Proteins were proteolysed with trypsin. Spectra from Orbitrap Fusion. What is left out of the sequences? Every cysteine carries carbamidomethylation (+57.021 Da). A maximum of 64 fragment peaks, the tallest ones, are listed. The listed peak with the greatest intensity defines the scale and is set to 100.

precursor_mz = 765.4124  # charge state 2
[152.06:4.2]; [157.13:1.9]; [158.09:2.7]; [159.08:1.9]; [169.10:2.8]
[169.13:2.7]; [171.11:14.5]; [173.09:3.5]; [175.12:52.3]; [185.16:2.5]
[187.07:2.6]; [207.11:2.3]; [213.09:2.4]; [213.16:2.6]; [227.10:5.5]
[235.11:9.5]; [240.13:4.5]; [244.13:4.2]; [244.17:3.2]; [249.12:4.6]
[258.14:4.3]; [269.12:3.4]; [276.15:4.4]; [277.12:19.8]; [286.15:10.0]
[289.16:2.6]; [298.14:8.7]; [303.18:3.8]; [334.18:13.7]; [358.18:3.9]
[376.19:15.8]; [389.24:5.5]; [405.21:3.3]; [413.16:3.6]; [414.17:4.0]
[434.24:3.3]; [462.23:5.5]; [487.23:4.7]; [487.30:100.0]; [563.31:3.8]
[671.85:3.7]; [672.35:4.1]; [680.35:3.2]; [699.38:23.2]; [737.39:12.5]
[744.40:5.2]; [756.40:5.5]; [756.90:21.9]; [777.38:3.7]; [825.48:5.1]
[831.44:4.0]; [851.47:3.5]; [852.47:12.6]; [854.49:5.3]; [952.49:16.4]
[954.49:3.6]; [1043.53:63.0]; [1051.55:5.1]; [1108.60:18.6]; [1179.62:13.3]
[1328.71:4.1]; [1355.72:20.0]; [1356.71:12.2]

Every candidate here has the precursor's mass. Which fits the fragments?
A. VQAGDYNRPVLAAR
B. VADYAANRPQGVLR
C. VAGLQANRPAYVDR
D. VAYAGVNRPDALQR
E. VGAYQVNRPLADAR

D, which is VAYAGVNRPDALQR.

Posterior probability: 99%
Identified fragments:
487.30: y4
1043.53: b10
175.12: y1
699.38: y6
756.90: prec-NH3^2
1355.72: b13
1108.60: y10-NH3
952.49: y8-NH3
171.11: b2
334.18: b3
1179.62: y11-NH3
286.15: y2-NH3
235.11: internal-AY
756.40: prec-H2O^2
462.23: b5
672.35: y12-NH3^2 iso1
831.44: b8
563.31: y10^2
303.18: y2
671.85: y12-NH3^2
405.21: b4
434.24: a5
680.35: y12^2
158.09: y1-NH3
187.07: internal-DA
213.09: internal-PD
207.11: internal-AY-CO
159.08: internal-DA-CO